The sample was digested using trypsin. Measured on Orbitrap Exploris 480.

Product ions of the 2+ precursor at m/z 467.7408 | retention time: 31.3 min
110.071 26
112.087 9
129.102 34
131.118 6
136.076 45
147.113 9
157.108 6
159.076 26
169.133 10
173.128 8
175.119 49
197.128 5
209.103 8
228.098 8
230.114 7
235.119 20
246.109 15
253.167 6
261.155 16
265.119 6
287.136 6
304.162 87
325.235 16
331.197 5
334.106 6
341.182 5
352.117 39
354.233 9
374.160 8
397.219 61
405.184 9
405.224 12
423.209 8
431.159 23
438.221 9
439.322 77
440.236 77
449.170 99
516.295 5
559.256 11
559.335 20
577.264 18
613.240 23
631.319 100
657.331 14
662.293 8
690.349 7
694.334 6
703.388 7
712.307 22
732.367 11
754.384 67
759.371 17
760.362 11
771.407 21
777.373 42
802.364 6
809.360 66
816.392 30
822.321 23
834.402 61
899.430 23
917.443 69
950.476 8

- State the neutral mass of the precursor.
  933.467 Da; that is (m/z − 1.00728) times 2.

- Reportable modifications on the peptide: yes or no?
  No.

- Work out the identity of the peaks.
  * 175.119 = y1
* 304.162 = y2
* 771.407 = y6
* 516.295 = b4
* 631.319 = b5
* 760.362 = b6
* 157.108 = y1-H2O
* 287.136 = y2-NH3
* 657.331 = y5-NH3
* 754.384 = y6-NH3
* 732.367 = a6
* 112.087 = immonium R-NH3
* 136.076 = immonium Y

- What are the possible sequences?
  YPVRDER
Probability: 0.85
Not ruled out: none of these 0.15

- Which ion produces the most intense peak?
  It is b5 at m/z 631.319: the first 5 residues (YPVRD), charge 1+.

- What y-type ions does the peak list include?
  y1, y2 and y6.

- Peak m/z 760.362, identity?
  The ion b6 accounts for m/z 760.362: the first 6 residues (YPVRDE), charge 1+.

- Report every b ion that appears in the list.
  b4, b5 and b6.